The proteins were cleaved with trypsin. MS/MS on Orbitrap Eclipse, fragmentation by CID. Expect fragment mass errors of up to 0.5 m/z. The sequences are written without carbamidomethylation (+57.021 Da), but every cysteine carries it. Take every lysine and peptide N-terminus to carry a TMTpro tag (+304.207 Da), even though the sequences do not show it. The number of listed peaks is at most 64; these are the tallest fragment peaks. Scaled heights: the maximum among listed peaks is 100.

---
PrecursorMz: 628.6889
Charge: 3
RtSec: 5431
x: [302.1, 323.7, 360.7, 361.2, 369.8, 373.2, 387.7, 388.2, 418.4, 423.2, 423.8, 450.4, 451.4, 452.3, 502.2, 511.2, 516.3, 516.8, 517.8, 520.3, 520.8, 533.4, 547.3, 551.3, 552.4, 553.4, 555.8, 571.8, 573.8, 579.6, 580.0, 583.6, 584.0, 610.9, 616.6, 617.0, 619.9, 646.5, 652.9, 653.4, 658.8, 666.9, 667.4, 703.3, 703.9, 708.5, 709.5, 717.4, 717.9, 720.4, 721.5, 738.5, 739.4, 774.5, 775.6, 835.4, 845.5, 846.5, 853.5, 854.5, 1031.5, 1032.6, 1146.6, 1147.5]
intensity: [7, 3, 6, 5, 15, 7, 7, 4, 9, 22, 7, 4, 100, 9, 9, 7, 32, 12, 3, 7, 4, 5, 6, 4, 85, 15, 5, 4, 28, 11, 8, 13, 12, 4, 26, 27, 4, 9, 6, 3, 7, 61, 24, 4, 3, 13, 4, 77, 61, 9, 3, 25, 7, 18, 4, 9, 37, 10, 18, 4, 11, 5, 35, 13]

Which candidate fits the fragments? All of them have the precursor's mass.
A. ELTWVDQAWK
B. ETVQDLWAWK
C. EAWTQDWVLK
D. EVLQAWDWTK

EVLQAWDWTK, listed as D. Ion types: b and y; matched: 4 for A, 2 for B, 2 for C and 14 for D.

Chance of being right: 99%
Peak identities: 369.8 -> y3^2, 423.2 -> b5^2, 451.4 -> y1, 452.3 -> y1 M+1, 516.3 -> b6^2, 520.3 -> y5^2, 533.4 -> b2, 552.4 -> y2, 553.4 -> y2 M+1, 555.8 -> y6^2, 573.8 -> b7^2, 610.9 -> y7-H2O^2, 619.9 -> y7^2, 646.5 -> b3, 666.9 -> b8^2, 708.5 -> b9-H2O^2, 717.4 -> b9^2, 720.4 -> y3-H2O, 738.5 -> y3, 739.4 -> y3 M+1, 774.5 -> b4, 775.6 -> b4 M+1, 835.4 -> y4-H2O, 845.5 -> b5, 846.5 -> b5 M+1, 853.5 -> y4, 854.5 -> y4 M+1, 1031.5 -> b6, 1032.6 -> b6 M+1, 1146.6 -> b7, 1147.5 -> b7 M+1